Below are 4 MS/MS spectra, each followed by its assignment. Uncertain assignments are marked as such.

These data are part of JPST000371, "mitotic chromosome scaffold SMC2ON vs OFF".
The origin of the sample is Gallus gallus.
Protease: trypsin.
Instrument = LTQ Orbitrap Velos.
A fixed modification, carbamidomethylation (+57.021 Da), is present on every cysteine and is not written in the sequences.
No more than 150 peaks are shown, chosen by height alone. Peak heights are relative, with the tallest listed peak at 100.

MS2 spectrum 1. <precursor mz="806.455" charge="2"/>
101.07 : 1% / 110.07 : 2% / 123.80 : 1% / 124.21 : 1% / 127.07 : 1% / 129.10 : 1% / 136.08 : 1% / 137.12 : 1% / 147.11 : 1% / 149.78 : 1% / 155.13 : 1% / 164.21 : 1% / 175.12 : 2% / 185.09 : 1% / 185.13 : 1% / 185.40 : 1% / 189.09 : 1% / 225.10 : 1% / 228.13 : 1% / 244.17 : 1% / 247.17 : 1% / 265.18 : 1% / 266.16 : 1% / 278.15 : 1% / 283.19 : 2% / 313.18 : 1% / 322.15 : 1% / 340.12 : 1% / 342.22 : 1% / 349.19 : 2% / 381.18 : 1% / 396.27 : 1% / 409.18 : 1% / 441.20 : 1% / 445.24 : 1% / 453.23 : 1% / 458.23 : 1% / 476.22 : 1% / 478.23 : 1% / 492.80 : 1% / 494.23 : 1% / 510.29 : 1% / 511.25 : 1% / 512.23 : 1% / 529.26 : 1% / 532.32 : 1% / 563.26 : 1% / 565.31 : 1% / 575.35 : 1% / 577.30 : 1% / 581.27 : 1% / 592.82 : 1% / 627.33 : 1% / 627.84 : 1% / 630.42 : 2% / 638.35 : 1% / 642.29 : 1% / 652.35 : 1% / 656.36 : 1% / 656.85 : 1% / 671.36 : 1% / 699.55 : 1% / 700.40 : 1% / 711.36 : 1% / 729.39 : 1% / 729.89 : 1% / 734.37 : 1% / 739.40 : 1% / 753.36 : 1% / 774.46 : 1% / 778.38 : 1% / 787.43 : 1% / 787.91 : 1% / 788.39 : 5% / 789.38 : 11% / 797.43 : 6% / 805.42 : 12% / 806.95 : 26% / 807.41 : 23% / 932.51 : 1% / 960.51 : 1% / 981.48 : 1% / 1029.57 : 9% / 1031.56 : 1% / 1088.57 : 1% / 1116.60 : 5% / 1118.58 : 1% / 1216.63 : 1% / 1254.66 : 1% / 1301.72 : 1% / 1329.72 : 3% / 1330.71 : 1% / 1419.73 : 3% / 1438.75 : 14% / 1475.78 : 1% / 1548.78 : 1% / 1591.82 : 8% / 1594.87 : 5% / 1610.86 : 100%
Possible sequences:
1. R[Label:13C(6)15N(4)]LTEQK[Label:13C(6)15N(2)]GEQQIQK[Label:13C(6)15N(2)] [0.55]
2. none of these [0.45]
Neutral mass: 1610.895 Da
Labelled peaks: b11 (1329.72) | y2 (283.19) | y2-NH3 (266.16) | b12^2+ (729.39) | y1-H2O (137.12) | b6 (774.46) | b4 (510.29) | y3 (396.27) | b8 (960.51) | b5 (638.35) | y2-H2O (265.18) | b10 (1216.63) | Imm-Q (101.07) | b11-H2O^2+ (656.36) | b9 (1088.57) | b11-NH3^2+ (656.85) | y1 (155.13)

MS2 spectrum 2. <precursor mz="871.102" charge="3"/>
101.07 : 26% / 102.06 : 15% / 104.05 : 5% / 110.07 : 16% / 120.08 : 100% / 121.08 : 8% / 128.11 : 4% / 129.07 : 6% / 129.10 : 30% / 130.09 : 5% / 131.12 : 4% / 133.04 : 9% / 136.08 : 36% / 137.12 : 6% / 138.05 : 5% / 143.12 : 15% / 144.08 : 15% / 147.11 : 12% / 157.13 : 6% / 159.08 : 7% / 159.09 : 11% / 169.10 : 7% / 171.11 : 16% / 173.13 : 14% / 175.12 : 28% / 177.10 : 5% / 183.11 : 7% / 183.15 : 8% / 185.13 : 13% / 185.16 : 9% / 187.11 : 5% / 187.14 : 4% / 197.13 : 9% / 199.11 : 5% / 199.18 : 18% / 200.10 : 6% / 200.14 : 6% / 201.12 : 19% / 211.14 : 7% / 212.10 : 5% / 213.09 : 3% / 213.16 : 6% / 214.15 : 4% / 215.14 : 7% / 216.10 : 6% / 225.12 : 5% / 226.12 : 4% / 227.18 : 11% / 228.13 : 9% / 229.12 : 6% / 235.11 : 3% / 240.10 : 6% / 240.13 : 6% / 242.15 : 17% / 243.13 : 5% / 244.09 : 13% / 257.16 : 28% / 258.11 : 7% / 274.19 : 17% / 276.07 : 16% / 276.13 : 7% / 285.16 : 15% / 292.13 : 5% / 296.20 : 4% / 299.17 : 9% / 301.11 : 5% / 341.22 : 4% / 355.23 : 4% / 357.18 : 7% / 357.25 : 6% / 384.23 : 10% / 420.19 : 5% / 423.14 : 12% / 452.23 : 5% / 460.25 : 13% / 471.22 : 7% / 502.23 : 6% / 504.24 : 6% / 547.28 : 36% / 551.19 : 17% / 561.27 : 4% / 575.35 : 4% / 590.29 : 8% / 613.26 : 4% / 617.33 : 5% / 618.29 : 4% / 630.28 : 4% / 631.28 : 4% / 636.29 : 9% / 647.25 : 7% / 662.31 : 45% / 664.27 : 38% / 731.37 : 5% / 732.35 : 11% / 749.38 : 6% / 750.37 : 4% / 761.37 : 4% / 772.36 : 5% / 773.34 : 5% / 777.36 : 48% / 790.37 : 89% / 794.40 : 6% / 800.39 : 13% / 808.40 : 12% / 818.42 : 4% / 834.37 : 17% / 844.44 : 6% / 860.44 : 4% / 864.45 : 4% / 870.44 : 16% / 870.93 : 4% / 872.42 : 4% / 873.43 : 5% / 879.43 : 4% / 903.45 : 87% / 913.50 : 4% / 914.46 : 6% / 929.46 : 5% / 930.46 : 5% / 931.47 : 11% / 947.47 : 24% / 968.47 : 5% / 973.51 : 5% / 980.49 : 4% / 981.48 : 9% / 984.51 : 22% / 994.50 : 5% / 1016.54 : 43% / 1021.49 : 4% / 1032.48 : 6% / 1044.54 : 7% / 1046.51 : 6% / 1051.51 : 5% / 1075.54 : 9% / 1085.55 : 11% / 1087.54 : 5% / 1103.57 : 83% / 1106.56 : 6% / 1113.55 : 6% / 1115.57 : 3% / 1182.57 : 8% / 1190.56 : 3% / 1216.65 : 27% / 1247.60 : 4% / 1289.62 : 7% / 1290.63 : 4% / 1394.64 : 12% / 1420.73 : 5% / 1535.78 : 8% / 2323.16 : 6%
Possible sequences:
1. CDFQLIGIQDGFLSLLQDSGEVR via the M+1 peak [0.99]
Bonds covered: 19 of 22; Neutral mass: 2610.284 Da (M+1 peak)
Labelled peaks: Imm-F (120.08) | y7 (790.37) | y8 (903.45) | y10 (1103.57) | b6 (777.36) | y6 (662.31) | y9 (1016.54) | b5 (664.27) | y5 (547.28) | y2-NH3 (257.16) | y1 (175.12) | y11 (1216.65) | Imm-Q (101.07) | b8 (947.47) | LS internal (201.12) | LI-CO internal (199.18) | y2 (274.19) | b4 (551.19) | QL internal (242.15) | b7 (834.37) | IG internal (171.11) | b2 (276.07) | Imm-E (102.06) | IG-CO internal (143.12) | LS-CO internal (173.13) | QD internal (244.09) | y4 (460.25) | b3 (423.14) | b12 (1394.64) | y10-H2O (1085.55) | LI internal (227.18) | a1 (133.04) | GIQ internal (299.17) | Imm-F M+1 (121.08) | y14 (1535.78) | LS-H2O internal (183.11) | b5-NH3 (647.25) | FQ internal (276.13) | IQD internal (357.18) | EV internal (229.12) | QD-CO internal (216.10) | DFQL internal (504.24) | y7-NH3 (773.34) | y7-H2O (772.36) | QDG internal (301.11) | b8-H2O M+1 (930.46) | y8^2+ (452.23) | b8-H2O (929.46) | QL-CO internal (214.15) | QLI internal (355.23) | b10 (1190.56)

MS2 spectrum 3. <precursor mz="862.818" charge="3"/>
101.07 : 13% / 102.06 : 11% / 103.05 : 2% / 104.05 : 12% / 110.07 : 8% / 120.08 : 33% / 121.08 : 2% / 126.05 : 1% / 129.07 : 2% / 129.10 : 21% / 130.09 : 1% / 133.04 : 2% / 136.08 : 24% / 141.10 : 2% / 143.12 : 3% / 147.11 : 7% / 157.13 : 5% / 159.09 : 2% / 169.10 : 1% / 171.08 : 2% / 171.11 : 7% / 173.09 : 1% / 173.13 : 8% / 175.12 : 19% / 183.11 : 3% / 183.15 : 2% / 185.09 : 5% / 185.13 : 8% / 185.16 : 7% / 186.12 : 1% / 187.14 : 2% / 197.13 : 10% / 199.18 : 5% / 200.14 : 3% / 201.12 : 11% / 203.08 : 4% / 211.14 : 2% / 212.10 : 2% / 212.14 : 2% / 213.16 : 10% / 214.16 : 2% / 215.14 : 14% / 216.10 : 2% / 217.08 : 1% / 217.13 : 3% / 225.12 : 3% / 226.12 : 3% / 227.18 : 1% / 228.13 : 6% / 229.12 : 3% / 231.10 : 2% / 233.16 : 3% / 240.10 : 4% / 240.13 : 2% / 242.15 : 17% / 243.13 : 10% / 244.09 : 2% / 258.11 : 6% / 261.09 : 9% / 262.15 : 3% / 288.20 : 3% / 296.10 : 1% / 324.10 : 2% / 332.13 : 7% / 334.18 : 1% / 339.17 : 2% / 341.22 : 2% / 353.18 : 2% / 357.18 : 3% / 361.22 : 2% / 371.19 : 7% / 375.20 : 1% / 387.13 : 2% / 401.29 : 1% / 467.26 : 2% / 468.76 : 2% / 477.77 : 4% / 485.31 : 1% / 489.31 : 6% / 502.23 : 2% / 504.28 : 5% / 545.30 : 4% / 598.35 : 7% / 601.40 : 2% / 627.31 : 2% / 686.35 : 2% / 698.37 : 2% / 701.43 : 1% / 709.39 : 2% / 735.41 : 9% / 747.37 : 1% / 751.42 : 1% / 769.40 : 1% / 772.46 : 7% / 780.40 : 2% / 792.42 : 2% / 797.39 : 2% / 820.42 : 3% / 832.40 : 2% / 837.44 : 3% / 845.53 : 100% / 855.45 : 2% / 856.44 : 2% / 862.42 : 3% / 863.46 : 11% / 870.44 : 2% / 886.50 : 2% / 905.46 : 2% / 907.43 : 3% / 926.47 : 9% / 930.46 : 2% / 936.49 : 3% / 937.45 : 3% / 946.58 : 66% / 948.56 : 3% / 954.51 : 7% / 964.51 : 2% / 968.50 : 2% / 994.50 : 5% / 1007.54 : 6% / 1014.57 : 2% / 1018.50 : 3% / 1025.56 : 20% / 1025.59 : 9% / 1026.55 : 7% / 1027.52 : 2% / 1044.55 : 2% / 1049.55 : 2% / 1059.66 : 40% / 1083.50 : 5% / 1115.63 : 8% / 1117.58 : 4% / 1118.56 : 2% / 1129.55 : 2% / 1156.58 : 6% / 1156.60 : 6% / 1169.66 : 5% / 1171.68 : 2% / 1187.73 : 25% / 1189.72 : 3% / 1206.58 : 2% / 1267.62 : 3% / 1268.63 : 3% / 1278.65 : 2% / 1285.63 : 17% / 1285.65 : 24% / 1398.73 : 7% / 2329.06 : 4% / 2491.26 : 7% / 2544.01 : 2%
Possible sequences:
1. EQVKIEQVAMELQLTPFTVLLR via the M+1 peak [0.99]
Bonds covered: 16 of 21; Protein match: Bromodomain containing 1 (BRD1, A0A8V0Y7Q1); Neutral mass: 2585.432 Da (M+1 peak)
Labelled peaks: y7 (845.53) | y8 (946.58) | y9 (1059.66) | Imm-F (120.08) | y10 (1187.73) | b11 (1285.65) | b9 (1025.56) | y1 (175.12) | LQ internal (242.15) | LT internal (215.14) | Imm-Q (101.07) | Imm-M (104.05) | TV internal (201.12) | a1 (102.06) | IE internal (243.13) | LT-H2O internal (197.13) | VL internal (213.16) | ME internal (261.09) | TV-CO internal (173.13) | IEQ internal (371.19) | b5 (598.35) | b12 (1398.73) | VL-CO internal (185.16) | VA internal (171.11) | AME internal (332.13) | b2 (258.11) | QV internal (228.13) | b9-H2O (1007.54) | b10 (1156.60) | LL-CO internal (199.18) | b9-H2O^2+ (504.28) | AM internal (203.08) | b2-H2O (240.10) | b8^2+ (477.77) | b3 (357.18) | y2 (288.20) | TV-H2O internal (183.11) | b11-NH3 (1268.63) | IE-H2O internal (225.12) | QV-CO internal (200.14) | VA-CO internal (143.12) | b7-H2O (837.44) | b11-H2O (1267.62) | b8-H2O^2+ (468.76) | LT-CO internal (187.14) | MELQ internal (502.23) | LQ-CO internal (214.16) | IEQ-H2O internal (353.18) | b3-H2O (339.17) | b4-H2O (467.26) | y5 (601.40) | b7 (855.45) | b6-H2O (709.39) | Imm-F M+1 (121.08) | LL internal (227.18) | y3 (401.29)

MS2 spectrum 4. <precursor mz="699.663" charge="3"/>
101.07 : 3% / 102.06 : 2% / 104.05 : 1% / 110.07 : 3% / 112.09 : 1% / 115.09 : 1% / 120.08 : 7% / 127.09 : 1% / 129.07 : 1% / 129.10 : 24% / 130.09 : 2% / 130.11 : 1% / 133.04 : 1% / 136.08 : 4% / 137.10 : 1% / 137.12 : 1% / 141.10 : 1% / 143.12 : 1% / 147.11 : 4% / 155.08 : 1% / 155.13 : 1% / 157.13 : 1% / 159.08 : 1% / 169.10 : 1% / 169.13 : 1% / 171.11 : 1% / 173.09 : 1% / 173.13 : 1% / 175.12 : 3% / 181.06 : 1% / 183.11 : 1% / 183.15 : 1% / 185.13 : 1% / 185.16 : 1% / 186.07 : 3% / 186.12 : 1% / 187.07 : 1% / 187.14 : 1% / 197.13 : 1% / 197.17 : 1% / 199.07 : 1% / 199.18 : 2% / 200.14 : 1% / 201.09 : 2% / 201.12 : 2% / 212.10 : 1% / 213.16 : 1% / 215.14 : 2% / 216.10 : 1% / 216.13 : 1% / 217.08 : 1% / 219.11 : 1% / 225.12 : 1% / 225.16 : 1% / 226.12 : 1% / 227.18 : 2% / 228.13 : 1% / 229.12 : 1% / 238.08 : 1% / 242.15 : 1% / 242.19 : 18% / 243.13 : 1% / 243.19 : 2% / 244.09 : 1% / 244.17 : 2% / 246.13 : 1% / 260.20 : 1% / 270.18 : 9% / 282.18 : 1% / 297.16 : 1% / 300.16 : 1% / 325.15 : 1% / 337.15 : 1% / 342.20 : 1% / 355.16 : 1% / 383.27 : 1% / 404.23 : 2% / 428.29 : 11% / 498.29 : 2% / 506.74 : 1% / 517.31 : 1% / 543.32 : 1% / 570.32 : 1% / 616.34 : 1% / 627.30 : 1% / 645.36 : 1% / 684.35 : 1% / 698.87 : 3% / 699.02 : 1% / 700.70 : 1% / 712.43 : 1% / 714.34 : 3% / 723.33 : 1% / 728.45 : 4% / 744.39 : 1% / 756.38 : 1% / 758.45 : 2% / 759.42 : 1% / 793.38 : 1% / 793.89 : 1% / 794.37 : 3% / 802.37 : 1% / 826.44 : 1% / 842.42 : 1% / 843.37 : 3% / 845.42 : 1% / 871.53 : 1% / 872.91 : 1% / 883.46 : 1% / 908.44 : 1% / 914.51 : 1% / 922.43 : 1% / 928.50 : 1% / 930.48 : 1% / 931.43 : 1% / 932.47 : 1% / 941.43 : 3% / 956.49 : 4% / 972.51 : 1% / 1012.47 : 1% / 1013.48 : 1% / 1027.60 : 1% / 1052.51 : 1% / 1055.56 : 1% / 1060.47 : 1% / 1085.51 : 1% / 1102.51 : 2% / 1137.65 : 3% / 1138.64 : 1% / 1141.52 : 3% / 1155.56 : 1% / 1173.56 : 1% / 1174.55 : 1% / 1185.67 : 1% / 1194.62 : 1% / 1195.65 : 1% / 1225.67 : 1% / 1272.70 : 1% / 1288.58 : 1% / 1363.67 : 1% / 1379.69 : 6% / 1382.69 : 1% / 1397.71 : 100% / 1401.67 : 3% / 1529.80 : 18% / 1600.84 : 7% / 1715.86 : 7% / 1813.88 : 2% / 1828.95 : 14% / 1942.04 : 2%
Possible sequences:
1. EGR[Label:13C(6)15N(4)]PSGEAFAELESEEDVK[Label:13C(6)15N(2)] [0.90]
Bonds covered: 10 of 18; Neutral mass: 2095.967 Da
Labelled peaks: Imm-F (120.08) | b11 (1141.52) | y7 (843.37) | b9 (941.43) | b8 (794.37) | y6 (714.34) | a1 (102.06) | y9 (1085.51) | y1-H2O (137.12) | y1 (155.13) | a2 (159.08) | b10^2+ (506.74) | y5 (627.30) | b10 (1012.47) | b7 (723.33) | y16^2+ (872.91)